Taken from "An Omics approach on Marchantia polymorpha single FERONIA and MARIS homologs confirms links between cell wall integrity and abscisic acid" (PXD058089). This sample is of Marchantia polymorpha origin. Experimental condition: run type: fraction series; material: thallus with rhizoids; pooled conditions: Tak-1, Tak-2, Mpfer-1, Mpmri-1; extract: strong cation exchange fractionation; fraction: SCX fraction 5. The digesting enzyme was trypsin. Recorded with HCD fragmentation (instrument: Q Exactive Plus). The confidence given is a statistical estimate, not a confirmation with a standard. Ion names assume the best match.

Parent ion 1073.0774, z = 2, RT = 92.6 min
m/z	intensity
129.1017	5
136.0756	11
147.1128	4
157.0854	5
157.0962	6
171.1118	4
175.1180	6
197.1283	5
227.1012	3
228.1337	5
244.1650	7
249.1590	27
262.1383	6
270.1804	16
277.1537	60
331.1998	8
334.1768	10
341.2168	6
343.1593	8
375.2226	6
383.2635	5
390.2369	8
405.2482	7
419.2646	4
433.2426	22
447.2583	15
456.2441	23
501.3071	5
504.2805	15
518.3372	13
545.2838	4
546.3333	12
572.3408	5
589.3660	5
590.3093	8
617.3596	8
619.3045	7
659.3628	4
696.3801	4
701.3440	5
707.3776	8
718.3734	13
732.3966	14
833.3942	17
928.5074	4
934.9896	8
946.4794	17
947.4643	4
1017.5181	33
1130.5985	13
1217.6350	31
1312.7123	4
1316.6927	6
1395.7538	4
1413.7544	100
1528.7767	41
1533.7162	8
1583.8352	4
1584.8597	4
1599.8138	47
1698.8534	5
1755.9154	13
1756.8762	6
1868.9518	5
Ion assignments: 147.1128 is y1 +K | 262.1383 is y2 +D | 375.2226 is y3 +L | 590.3093 is y5 +SQ | 718.3734 is y6 +Q | 833.3942 is y7 +D | 946.4794 is y8 +L | 1017.5181 is y9 +A | 1130.5985 is y10 +L | 1217.6350 is y11 +S | 1316.6927 is y12 +V | 1413.7544 is y13 +P | 707.3776 is y13++ | 1528.7767 is y14 +D | 1599.8138 is y15 +A | 1755.9154 is y17 +GV | 934.9896 is y18++ +I | 277.1537 is b2 +IY | 390.2369 is b3 +I | 447.2583 is b4 +G | 546.3333 is b5 +V | 617.3596 is b6 +A | 732.3966 is b7 +D | 928.5074 is b9 +PV | 129.1017 is y1-H2O | 701.3440 is y6-NH3 | 1395.7538 is y13-H2O | 249.1590 is a2 | 419.2646 is a4 | 589.3660 is a6 | 157.0962 is int. GV | 171.1118 is int. IG | 197.1283 is int. PV | 228.1337 is int. GVA | 270.1804 is int. IGV | 334.1768 is int. YIG | 341.2168 is int. IGVA | 343.1593 is int. GVAD | 433.2426 is int. YIGV | 136.0756 is immonium Y
Matches:
1. IYIGVADPVSLALDQSQLDK, very strong
Mods: none
Calculated monoisotopic mass: 2144.1365 Da
Explained intensity: 80%
Backbone bonds with an ion: 17 of 19
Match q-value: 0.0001
Protein match: NAD(P)H-quinone oxidoreductase subunit M, chloroplastic (AXG93_4776s1130, A0A176VSD7)
Position in protein: 131-150
Residues the ladder does not order: I1-Y2, S16-Q17